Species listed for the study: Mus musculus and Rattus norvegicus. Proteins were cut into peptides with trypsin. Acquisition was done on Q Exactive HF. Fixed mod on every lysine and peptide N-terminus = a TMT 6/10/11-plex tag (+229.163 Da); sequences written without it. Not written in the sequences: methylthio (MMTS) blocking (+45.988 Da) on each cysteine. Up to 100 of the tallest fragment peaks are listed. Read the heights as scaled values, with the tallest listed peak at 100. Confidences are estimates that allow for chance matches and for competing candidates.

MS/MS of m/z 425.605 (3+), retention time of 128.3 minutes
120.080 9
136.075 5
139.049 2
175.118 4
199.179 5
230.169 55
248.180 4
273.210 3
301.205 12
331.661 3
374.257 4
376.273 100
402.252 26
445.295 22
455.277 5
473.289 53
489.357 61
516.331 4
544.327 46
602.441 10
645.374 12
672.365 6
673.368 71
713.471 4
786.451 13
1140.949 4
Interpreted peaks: tag ion 230.17, a1 273.21, b1 301.21, a2 374.26, y1 376.27, b2 402.25, a3 445.30, b3-18 455.28, b3 473.29, y2 489.36, a4 516.33, b4 544.33, y3 602.44, a5 645.37, b5 673.37, y4-18 713.47, b6 786.45
Possible identities: {"ATAAELLK": "99%"}
Calculated monoisotopic mass: 1273.8011 Da; Observed mass: 1273.793 Da